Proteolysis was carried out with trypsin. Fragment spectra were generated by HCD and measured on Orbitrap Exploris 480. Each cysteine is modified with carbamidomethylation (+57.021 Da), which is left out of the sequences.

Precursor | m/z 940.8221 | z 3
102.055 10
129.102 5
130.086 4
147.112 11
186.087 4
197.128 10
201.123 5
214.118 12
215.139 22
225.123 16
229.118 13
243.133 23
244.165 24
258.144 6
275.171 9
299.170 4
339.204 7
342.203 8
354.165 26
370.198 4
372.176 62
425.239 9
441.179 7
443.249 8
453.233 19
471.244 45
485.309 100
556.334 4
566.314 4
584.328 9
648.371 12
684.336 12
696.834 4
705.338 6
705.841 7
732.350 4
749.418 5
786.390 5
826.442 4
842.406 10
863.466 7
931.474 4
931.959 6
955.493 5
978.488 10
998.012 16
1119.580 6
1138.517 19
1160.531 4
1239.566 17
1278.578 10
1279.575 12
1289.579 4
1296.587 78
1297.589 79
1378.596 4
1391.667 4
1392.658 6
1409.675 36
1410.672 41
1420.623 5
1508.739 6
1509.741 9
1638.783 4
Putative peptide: VNLGAQSGVPSNIKDGSQLIGTPPMDPK
Confidence: 90%
Runners-up: -
Calculated monoisotopic mass: 2819.4487 Da
Precursor mass error: -1.5 ppm
Intensity explained: 11%
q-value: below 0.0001
From protein: UDP-3-O-acylglucosamine N-acyltransferase (lpxD, A0A3E4KUS0)
Observed mass: 2819.444 Da
Fragment ions:
129.102 y1-H2O
130.086 y1-NH3
147.112 y1
214.118 b2
244.165 y2
684.336 y6
826.442 b9
842.406 y8
955.493 y9
998.012 y19++
1119.580 y22++
Probable co-eluting peptide: EIEVLGTCDNTYPLQK (2+), giving b2 243.133, y2 275.171, b3 372.176, b4 471.244, y4 485.309, b5 584.328, y5 648.371, y6 749.418, y7 863.466, y8 978.488, y9 1138.517, y10 1239.566, y11 1296.587, y12 1409.675, y13 1508.739